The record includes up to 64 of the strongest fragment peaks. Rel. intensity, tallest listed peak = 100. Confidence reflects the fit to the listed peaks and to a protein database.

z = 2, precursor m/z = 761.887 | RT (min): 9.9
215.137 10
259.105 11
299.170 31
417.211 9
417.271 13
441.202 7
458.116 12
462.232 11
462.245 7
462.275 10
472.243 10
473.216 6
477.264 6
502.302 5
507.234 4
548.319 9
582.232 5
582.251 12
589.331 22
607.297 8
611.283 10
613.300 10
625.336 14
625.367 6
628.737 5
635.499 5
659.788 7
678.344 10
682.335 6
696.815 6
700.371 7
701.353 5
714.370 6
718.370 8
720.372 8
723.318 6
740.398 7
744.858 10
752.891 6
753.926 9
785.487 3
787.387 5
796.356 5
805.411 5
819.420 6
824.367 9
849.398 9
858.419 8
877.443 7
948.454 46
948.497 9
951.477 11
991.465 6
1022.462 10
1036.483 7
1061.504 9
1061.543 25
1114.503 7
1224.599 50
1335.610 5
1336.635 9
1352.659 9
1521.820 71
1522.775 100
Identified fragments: 1522.775 is prec | 1224.599 is y11 | 948.454 is y9 | 299.170 is b2 | 1061.543 is y10 | 589.331 is y6 | 462.232 is b3 | 472.243 is y5-H2O | 1352.659 is y12 | 718.370 is y7 | 700.371 is y7-H2O | 752.891 is prec-H2O 2+ | 819.420 is y8 | 805.411 is b6 | 787.387 is b6-H2O | 701.353 is y7-NH3
Peptide: (cam)-LQYLETEVQSAGK
Chance of being right: 0.85
Next best: none of these [0.15]
PTMs: carbamidomethylation on the N-terminus | Molecular formula: C66H107N17O24 | Intensity explained: 44% | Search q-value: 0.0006 | From protein: Tudor domain-containing protein 6 (Tdrd6, P61407) | Residues: 1547-1559 | Taxon: Mus musculus | Neutral mass: 1521.759 Da | Residues whose order the peaks leave open: V8-K13

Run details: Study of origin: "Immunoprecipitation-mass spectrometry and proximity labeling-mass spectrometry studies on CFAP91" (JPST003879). The sample material stems from Mus musculus. Conditions of this sample: method: nanoLC-MS/MS, timsTOF Pro. Digestion enzyme: trypsin.